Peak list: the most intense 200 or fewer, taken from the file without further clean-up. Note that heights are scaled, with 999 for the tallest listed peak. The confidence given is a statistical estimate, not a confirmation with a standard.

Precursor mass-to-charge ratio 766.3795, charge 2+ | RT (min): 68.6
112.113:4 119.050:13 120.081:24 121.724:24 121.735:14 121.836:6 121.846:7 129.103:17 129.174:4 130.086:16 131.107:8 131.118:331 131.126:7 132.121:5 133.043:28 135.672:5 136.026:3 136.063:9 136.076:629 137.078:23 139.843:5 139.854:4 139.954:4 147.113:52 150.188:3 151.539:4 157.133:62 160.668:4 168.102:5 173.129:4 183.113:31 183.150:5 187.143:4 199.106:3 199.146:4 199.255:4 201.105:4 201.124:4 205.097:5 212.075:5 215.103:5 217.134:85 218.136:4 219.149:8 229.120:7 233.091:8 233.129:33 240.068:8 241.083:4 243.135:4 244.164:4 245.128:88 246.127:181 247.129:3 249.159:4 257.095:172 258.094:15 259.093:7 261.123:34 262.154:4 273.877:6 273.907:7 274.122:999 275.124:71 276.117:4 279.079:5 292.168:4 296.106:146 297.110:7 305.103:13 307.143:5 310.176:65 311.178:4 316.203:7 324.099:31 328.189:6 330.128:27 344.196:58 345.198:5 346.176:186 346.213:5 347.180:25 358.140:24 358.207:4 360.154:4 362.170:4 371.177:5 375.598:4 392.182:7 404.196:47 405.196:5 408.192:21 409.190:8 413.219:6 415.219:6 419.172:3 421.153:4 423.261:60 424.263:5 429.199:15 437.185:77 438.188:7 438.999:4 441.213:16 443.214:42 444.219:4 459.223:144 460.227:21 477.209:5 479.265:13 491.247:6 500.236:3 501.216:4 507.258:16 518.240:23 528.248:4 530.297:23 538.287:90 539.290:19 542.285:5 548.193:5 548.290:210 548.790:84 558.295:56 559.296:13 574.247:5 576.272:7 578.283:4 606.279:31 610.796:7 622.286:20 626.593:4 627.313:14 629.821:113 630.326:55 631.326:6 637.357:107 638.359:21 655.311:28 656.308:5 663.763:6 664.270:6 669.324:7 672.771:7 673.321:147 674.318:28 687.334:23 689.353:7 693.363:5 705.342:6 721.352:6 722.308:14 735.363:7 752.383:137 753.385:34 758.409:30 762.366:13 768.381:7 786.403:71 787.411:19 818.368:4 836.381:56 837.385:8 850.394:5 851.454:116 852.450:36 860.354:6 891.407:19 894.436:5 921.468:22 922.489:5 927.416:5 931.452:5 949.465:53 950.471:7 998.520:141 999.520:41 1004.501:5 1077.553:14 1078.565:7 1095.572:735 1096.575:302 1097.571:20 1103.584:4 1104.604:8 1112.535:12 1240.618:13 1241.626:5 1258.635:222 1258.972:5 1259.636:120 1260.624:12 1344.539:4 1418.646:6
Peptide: LC[Carbamidomethyl]YPFVDVDLYK
Match confidence: 99%
Runners-up: none found
Chemical formula: C73H106N14O20S; Precursor mass error: +1.0 ppm; Intensity explained: 76%; Bonds covered: 10 of 11; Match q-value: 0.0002; Source protein: Apolipophorin (PSYICH_LOCUS3168, A0A9P0CET2); Residues: 2992-3003; Species: Psylliodes chrysocephalus; Residues the ladder does not order: L1-C2
Ions assigned: 147.113 y1, 310.176 y2, 423.261 y3, 538.287 y4, 637.357 y5, 752.383 y6, 851.454 y7, 998.520 y8, 1095.572 y9, 548.290 y9²⁺, 1258.635 y10, 629.821 y10²⁺, 274.122 b2, 437.185 b3, 129.103 y1-H2O, 130.086 y1-NH3, 292.168 y2-H2O, 735.363 y6-NH3, 491.247 y8-NH3²⁺, 1077.553 y9-H2O, 1240.618 y10-H2O, 419.172 b3-H2O, 762.366 b6-H2O, 246.127 a2, 409.190 a3, 201.124 internal DL-CO, 215.103 internal VD, 217.134 internal PF-CO, 229.120 internal DL, 233.129 internal YP-CO, 245.128 internal PF, 261.123 internal YP, 296.106 internal C[Carbamidomethyl]Y-CO, 324.099 internal C[Carbamidomethyl]Y, 328.189 internal VDL, 330.128 internal DVD, 344.196 internal PFV, 362.170 internal FVD, 392.182 internal DLY, 408.192 internal YPF, 421.153 internal C[Carbamidomethyl]YP, 429.199 internal VDVD, 443.214 internal DVDL, 459.223 internal PFVD, 507.258 internal YPFV, 558.295 internal PFVDV, 673.321 internal PFVDVD, 120.081 immonium F, 133.043 immonium C(cam), 136.076 immonium Y, 137.078 immonium Y+i, 218.136 internal PF-CO+i, 247.129 a2+i, 275.124 b2+i, 297.110 internal C[Carbamidomethyl]Y-CO+i, 311.178 y2+i, 345.198 internal PFV+i, 424.263 y3+i, 438.188 b3+i, 444.219 internal DVDL+i, 460.227 internal PFVD+i, 539.290 y4+i, 548.790 y9²⁺+i, 559.296 internal PFVDV+i, 630.326 y10²⁺+i, 638.359 y5+i, 674.318 internal PFVDVD+i, 753.385 y6+i, 852.450 y7+i, 999.520 y8+i, 1078.565 y9-H2O+i, 1096.575 y9+i, 1097.571 y9+2i, 1241.626 y10-H2O+i, 1259.636 y10+i

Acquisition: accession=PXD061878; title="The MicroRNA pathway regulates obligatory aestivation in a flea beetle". The material is from Psylliodes chrysocephalus. Conditions of this sample: material: whole body, adult females (pool of 4). The peptides result from digestion with trypsin. Data were collected with HCD fragmentation on Q Exactive.